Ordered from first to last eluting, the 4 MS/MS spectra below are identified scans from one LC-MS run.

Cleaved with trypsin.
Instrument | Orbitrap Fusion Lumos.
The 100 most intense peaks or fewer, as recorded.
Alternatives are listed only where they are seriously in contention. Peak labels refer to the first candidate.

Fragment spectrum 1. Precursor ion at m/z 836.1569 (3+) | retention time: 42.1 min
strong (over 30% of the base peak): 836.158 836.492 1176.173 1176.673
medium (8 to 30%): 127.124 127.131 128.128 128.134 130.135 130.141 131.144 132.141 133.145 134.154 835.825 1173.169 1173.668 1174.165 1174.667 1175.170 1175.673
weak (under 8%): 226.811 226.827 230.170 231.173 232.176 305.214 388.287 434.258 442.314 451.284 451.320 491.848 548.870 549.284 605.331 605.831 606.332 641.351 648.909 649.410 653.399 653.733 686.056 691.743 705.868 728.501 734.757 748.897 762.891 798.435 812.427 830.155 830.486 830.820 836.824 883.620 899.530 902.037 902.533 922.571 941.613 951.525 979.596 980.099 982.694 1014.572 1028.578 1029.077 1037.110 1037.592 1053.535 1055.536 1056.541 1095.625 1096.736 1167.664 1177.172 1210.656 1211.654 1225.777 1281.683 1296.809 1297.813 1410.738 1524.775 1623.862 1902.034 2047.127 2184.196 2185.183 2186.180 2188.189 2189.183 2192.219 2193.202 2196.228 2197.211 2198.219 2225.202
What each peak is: 451.320 is y1 +K[TMTpro] | 883.620 is y2 +K[TMTpro] | 442.314 is y2 2+ | 982.694 is y3 +V | 491.848 is y3 2+ | 1096.736 is y4 +N | 548.870 is y4 2+ | 1225.777 is y5 +E | 1296.809 is y6 +A | 648.909 is y6 2+ | 922.571 is y8 2+ +K[TMTpro]D | 979.596 is y9 2+ +N | 653.399 is y9 3+ | 1037.110 is y10 2+ +D | 691.743 is y10 3+ | 434.258 is b1 +[TMTpro]-E | 549.284 is b2 +D | 1095.625 is b4 +NK[TMTpro] | 1210.656 is b5 +D | 605.831 is b5 2+ | 1281.683 is b6 +A | 641.351 is b6 2+ | 1410.738 is b7 +E | 705.868 is b7 2+ | 1524.775 is b8 +N | 762.891 is b8 2+ | 1623.862 is b9 +V | 812.427 is b9 2+ | 1028.578 is b10 2+ +K[TMTpro] | 830.155 is prec-H2O 3+ | 836.158 is prec 3+ | 305.214 is whole tag | 127.124 is reporter ion | 127.131 is reporter ion | 128.128 is reporter ion | 128.134 is reporter ion | 130.135 is reporter ion | 130.141 is reporter ion | 131.144 is reporter ion | 132.141 is reporter ion | 133.145 is reporter ion | 134.154 is reporter ion | 606.332 is b5 2+ isotope | 649.410 is y6 2+ isotope | 653.733 is y9 3+ isotope | 830.486 is prec-H2O 3+ isotope | 830.820 is prec-H2O 3+ 2nd isotope | 836.492 is prec 3+ isotope | 836.824 is prec 3+ 2nd isotope | 980.099 is y9 2+ isotope | 1029.077 is b10 2+ isotope | 1211.654 is b5 isotope | 1297.813 is y6 isotope
Suggested sequence: [TMTpro]-EDNK[TMTpro]DAENVK[TMTpro]K[TMTpro] [confident]
Molecular formula: C84[13C]28H188N20[15N]8O34
Error: -2.2 ppm
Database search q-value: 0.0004
Precursor neutral mass: 2505.449 Da

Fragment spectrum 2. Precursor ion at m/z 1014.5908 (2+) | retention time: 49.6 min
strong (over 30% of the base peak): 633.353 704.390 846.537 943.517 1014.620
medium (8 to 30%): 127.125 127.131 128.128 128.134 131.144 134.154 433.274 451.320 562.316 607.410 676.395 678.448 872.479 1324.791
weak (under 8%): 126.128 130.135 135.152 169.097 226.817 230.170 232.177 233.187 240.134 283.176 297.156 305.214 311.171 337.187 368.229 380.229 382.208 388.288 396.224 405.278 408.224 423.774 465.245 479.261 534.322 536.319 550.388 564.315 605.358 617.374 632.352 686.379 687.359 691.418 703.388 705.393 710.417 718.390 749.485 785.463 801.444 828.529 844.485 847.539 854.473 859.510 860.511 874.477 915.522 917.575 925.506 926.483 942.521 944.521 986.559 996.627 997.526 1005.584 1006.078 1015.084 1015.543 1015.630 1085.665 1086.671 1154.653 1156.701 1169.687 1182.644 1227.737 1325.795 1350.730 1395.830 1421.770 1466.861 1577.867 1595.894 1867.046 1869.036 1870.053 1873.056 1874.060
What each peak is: 451.320 is y1 +K[TMTpro] | 550.388 is y2 +V | 607.410 is y3 +G | 678.448 is y4 +A | 749.485 is y5 +A | 846.537 is y6 +P | 917.575 is y7 +A | 1085.665 is y9 +AP | 1156.701 is y10 +A | 1227.737 is y11 +A | 1324.791 is y12 +P | 1395.830 is y13 +A | 1466.861 is y14 +A | 433.274 is b1 +[TMTpro]-Q | 562.316 is b2 +E | 633.353 is b3 +A | 704.390 is b4 +A | 801.444 is b5 +P | 872.479 is b6 +A | 943.517 is b7 +A | 1182.644 is b10 +APA | 1350.730 is b12 +PA | 1421.770 is b13 +A | 1577.867 is b15 +GV | 686.379 is b4-H2O | 687.359 is b4-NH3 | 854.473 is b6-H2O | 925.506 is b7-H2O | 926.483 is b7-NH3 | 997.526 is b8-NH3 | 405.278 is a1 | 534.322 is a2 | 605.358 is a3 | 676.395 is a4 | 844.485 is a6 | 915.522 is a7 | 1154.653 is a10 | 1005.584 is prec-H2O 2+ | 169.097 is internal AP | 240.134 is internal AAP | 297.156 is internal PAAG | 311.171 is internal AAPA | 337.187 is internal APAP | 396.224 is internal PAAGV | 408.224 is internal PAAAP | 465.245 is internal PAPAAG | 479.261 is internal PAAAPA | 305.214 is whole tag | 126.128 is reporter ion | 127.125 is reporter ion | 127.131 is reporter ion | 128.128 is reporter ion | 128.134 is reporter ion | 130.135 is reporter ion | 131.144 is reporter ion | 134.154 is reporter ion | 135.152 is reporter ion | 705.393 is b4 isotope | 847.539 is y6 isotope | 944.521 is b7 isotope | 1006.078 is prec-H2O 2+ isotope | 1086.671 is y9 isotope | 1325.795 is y12 isotope
Suggested sequence: [TMTpro]-QEAAPAAAPAPAAGVK[TMTpro] [confident]
Molecular formula: C78[13C]14H152N20[15N]4O26
Error: +0.5 ppm
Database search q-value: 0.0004
Precursor neutral mass: 2027.167 Da

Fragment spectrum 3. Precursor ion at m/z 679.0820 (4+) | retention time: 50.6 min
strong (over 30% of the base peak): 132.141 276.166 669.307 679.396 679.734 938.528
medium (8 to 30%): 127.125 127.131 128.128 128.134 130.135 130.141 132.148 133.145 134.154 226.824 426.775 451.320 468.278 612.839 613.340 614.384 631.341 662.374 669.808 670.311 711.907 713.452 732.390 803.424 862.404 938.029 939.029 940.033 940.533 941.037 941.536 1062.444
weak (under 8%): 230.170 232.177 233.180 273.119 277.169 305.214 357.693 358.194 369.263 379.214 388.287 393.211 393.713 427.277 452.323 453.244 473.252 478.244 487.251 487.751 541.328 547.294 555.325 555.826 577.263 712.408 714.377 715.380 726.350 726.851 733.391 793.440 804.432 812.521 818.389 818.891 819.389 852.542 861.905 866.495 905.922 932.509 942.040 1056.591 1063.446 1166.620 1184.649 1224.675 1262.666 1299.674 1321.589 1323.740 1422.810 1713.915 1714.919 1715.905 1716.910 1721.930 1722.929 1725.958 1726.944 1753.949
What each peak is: 276.166 is y2 +TR | 547.294 is y4 +RD | 577.263 is y10 2+ | 669.307 is y12 2+ +PS | 818.389 is y15 2+ +GQL | 861.905 is y16 2+ +S | 468.278 is b1 +[TMTpro]-Y | 631.341 is b2 +Y | 732.390 is b3 +T | 803.424 is b4 +A | 714.377 is b3-H2O | 273.119 is internal SGQ | 305.214 is whole tag | 127.125 is reporter ion | 127.131 is reporter ion | 128.128 is reporter ion | 128.134 is reporter ion | 130.135 is reporter ion | 130.141 is reporter ion | 132.141 is reporter ion | 132.148 is reporter ion | 133.145 is reporter ion | 134.154 is reporter ion | 277.169 is y2 isotope | 669.808 is y12 2+ isotope | 670.311 is y12 2+ 2nd isotope | 715.380 is b3-H2O isotope | 733.391 is b3 isotope | 804.432 is b4 isotope | 818.891 is y15 2+ isotope | 819.389 is y15 2+ 2nd isotope
Suggested sequence: [TMTpro]-YYTATSSGQLPSGSSPYDRDTR [confident]
Molecular formula: C110[13C]7H178N30[15N]2O42
Error: +1.4 ppm
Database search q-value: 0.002
Precursor neutral mass: 2712.299 Da
Another precursor seems to contribute: [TMTpro]-K[TMTpro]DQEDVVYK[TMTpro], charge 3, m/z 679.40; its peaks: 451.320 is y1 | 614.384 is y2 | 713.452 is y3 | 812.521 is y4 | 852.542 is b2 | 1056.591 is y6 | 1184.649 is y7 | 1224.675 is b5 | 1299.674 is y8 | 1323.740 is b6 | 1422.810 is b7

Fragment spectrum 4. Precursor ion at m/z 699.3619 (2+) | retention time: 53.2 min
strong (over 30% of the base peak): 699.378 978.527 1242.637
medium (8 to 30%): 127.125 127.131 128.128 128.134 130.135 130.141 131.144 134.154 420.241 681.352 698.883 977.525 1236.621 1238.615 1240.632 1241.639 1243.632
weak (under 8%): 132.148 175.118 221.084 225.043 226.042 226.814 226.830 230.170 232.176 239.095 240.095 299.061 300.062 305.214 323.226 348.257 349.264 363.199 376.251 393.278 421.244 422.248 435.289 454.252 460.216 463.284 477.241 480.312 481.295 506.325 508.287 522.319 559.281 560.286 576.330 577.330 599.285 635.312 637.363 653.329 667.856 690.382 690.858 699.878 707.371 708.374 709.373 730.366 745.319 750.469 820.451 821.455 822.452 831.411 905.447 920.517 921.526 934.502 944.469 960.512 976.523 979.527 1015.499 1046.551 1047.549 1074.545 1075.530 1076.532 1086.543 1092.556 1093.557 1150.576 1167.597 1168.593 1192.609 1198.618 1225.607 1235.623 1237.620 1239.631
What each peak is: 175.118 is y1 +R | 454.252 is y4 +AAH | 730.366 is y6 +FE | 831.411 is y7 +T | 420.241 is b1 +[TMTpro]-D | 944.469 is b5 | 1015.499 is b6 +A | 1086.543 is b7 +A | 305.214 is whole tag | 127.125 is reporter ion | 127.131 is reporter ion | 128.128 is reporter ion | 128.134 is reporter ion | 130.135 is reporter ion | 130.141 is reporter ion | 131.144 is reporter ion | 132.148 is reporter ion | 134.154 is reporter ion | 421.244 is b1 isotope | 422.248 is b1 2nd isotope
Suggested sequence: [TMTpro]-DFTFEAAHR [probable]
Molecular formula: C57[13C]7H93N15[15N]2O18
Error: +2.3 ppm
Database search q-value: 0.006
Precursor neutral mass: 1396.709 Da